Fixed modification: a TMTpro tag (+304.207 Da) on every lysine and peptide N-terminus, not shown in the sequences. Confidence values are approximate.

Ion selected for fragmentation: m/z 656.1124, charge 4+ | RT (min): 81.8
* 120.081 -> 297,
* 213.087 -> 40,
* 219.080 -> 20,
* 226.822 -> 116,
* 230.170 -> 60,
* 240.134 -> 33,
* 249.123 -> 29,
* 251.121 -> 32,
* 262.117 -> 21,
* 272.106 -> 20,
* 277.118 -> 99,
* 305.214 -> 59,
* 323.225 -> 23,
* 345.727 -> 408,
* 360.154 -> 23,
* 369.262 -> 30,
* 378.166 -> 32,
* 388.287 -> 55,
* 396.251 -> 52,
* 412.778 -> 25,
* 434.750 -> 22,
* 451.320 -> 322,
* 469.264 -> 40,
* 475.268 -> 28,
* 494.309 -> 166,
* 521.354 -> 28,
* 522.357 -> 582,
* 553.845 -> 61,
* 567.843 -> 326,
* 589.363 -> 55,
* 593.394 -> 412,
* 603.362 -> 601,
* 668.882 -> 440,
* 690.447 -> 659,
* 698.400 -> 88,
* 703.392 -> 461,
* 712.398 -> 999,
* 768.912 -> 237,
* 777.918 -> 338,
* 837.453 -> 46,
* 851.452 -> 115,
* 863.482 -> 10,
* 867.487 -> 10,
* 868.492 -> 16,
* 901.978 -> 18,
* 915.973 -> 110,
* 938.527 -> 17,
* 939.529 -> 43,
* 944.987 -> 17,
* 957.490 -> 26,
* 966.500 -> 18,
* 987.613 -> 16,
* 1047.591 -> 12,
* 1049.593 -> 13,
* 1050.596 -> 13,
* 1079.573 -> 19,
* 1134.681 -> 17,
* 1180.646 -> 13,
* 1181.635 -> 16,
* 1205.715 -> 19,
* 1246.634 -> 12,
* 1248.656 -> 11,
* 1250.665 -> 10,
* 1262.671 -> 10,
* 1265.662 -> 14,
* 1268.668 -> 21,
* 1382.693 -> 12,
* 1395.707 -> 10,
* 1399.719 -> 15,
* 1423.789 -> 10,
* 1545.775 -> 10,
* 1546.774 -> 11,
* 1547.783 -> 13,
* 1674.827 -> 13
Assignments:
712.398  b7++
690.447  y4
603.362  b5++
522.357  y2
703.392  b7-H2O++
668.882  b6++
593.394  y3
345.727  y4++
777.918  b8++
567.843  b4++
451.320  y1
120.081  Imm-F
768.912  b8-H2O++
494.309  b3++
851.452  b9++
915.973  b10++
277.118  internal-FE
305.214  tag ion
396.251  y5++
240.134  internal-PAA
378.166  internal-FET
369.262  b1++
249.123  internal-FE-CO
957.490  b11-H2O++
412.778  b2++
360.154  internal-FET-H2O
219.080  internal-MS
1205.715  b5
966.500  b11++
1134.681  b4
987.613  b3
1050.596  y7-H2O 13C
1049.593  y7-H2O
1423.789  b7
Best match: KSYFAMSMFETPAAK - very high, 99%
Molecular formula: C102[13C]21H192N20[15N]6O31S2
Mass error: -0.4 ppm
Taxon: Bdellovibrio bacteriovorus
Precursor neutral mass: 2620.420 Da
Residues whose order the peaks leave open: none

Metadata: organism=Bdellovibrio bacteriovorus HD100. Conditions of this sample: strain: HD100 and K-12 MG1655; material: cell pellet; genotype: wild type; medium: Ca/HEPES buffer. The digesting enzyme was trypsin. Instrument: Orbitrap Fusion Lumos.